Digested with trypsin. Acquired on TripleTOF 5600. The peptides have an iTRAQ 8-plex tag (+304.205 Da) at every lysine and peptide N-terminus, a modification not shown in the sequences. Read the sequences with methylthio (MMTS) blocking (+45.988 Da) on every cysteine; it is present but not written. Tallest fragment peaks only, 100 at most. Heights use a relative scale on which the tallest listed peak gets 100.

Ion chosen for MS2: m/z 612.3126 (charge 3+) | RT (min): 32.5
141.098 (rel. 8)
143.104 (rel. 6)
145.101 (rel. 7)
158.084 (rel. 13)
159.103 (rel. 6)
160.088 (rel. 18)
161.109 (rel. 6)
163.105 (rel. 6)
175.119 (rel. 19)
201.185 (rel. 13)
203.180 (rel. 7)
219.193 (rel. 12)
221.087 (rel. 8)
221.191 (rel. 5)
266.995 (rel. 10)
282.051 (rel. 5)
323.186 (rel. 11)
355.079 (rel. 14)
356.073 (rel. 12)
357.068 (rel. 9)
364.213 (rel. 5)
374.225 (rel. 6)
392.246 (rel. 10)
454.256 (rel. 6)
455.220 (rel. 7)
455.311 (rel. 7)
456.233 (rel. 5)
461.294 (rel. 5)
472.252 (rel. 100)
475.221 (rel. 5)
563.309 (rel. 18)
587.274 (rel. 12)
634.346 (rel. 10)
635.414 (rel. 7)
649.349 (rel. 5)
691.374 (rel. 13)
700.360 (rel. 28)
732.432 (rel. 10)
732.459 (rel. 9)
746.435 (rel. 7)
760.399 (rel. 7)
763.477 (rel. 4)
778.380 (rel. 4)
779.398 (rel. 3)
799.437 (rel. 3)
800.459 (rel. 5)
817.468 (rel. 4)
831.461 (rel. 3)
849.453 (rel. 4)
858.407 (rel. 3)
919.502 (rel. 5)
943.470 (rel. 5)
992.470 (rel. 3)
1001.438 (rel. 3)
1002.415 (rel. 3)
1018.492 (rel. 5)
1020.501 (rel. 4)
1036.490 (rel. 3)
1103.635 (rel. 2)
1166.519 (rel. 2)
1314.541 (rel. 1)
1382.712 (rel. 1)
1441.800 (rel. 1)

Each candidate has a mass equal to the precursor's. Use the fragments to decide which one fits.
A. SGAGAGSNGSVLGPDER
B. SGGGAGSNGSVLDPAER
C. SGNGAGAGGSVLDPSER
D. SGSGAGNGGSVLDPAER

The answer is B. b and y ions that find a matching peak: 2 for A, 11 for B, 5 for C and 8 for D.

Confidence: 0.99
Assigned peaks: 175.119 = y_1, 472.252 = y_4, 587.274 = y_5, 700.360 = y_6, 799.437 = y_7, 943.470 = y_9, 392.246 = b_1, 563.309 = b_4, 634.346 = b_5, 691.374 = b_6, 1036.490 = b_10, 455.220 = y_4-17, 760.399 = b_7-18, 1018.492 = b_10-18